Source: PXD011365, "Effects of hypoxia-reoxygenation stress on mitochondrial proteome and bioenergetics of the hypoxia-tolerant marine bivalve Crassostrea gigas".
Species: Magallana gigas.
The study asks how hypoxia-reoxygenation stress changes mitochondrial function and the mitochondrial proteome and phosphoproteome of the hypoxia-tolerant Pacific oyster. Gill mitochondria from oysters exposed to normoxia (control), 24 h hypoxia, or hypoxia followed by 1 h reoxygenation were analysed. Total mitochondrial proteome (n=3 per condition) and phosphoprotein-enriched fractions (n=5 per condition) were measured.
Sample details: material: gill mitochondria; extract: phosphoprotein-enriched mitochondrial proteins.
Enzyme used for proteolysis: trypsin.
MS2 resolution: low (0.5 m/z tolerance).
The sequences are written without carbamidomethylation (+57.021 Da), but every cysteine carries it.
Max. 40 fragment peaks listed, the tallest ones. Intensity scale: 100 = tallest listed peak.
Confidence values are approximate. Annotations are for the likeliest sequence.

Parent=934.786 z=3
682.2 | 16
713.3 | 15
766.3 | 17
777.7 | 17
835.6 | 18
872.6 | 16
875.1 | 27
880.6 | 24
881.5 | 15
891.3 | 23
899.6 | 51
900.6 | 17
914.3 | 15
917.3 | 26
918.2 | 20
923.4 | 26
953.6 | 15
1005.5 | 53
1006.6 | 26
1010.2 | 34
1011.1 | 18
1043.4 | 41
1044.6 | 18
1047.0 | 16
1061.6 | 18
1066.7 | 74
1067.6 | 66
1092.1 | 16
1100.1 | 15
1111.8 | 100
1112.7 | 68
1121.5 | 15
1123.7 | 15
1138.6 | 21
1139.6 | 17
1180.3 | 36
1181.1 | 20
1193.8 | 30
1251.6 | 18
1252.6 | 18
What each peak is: 875.1 [y15(2+)], 1010.2 [y18(2+)], 1066.7 [y19(2+)], 1180.3 [y21(2+)], 835.6 [b16(2+)], 899.6 [b17(2+)], 1005.5 [b19(2+)], 1061.6 [b20(2+)], 766.3 [b8-H2O]
First choice: AADDANILNGVYSHEVEPLIENGYAK
Match confidence: 90%
Theoretical neutral mass: 2801.3508 Da
Bonds covered: 8 of 25
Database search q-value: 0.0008
From protein: Monocarboxylate transporter 2 (CGI_10018851, K1RLW3)
Residues: 362-387
Organism: Magallana gigas
Order not fixed by the main ion series: A1-A5, N6-I7, N9-V11, Y12-V16, P18-L19, E21-K26